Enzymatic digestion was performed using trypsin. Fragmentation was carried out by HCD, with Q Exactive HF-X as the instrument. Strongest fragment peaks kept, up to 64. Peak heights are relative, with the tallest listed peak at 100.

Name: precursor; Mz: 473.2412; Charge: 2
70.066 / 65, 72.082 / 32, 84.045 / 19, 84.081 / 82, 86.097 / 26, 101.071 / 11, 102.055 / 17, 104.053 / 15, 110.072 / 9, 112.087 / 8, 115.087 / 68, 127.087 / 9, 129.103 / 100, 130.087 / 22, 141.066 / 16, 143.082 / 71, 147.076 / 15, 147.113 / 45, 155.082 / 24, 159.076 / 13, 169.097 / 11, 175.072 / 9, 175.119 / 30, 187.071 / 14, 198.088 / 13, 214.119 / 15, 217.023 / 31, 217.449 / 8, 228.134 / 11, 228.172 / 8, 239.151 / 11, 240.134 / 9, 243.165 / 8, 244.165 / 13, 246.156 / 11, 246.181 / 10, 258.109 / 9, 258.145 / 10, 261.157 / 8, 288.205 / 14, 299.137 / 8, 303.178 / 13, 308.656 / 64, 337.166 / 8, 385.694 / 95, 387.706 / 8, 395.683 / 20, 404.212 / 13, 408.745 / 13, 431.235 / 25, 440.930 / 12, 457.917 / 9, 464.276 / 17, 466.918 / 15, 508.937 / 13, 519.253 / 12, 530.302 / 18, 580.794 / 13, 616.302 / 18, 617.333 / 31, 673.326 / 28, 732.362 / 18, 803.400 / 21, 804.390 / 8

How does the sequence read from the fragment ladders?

A precursor at m/z 473.2412 with charge 2+ means a neutral mass of 944.468 Da.

y series (read from the C-terminus; start 19.018, water plus a proton):
y1 175.119: +156.101 = R
y2 303.178: +128.059 = Q
y3 431.235: +128.057 = Q
y4 530.302: +99.067 = V
y5 617.333: +87.031 = S
y6 732.362: +115.029 = D
y7 803.400: +71.038 = A
From: last y ion; to: whole peptide (MH+); difference: 142.08 = maybe A + A

b ions, from the N-terminus, starting at a proton (1.007):
b2 143.082: +142.075 = maybe A + A
b3 214.119: +71.037 = A

Partial sequence: [142.075 Da]ADSVQQR.

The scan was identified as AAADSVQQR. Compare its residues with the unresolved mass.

The gap of 142.075 is AA, calculated 142.074.
Its calculated mass is 944.468 Da, and the precursor gives 944.468.

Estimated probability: 99%
Fragment assignments: 72.08: V immonium, 84.05: Q-NH3 immonium, 101.07: Q immonium, 112.09: R-NH3 immonium, 115.09: a2, 143.08: b2, 175.12: y1, 214.12: b3, 258.11: int(AAD), 303.18: y2, 431.24: y3, 530.30: y4, 617.33: y5, 732.36: y6, 803.40: y7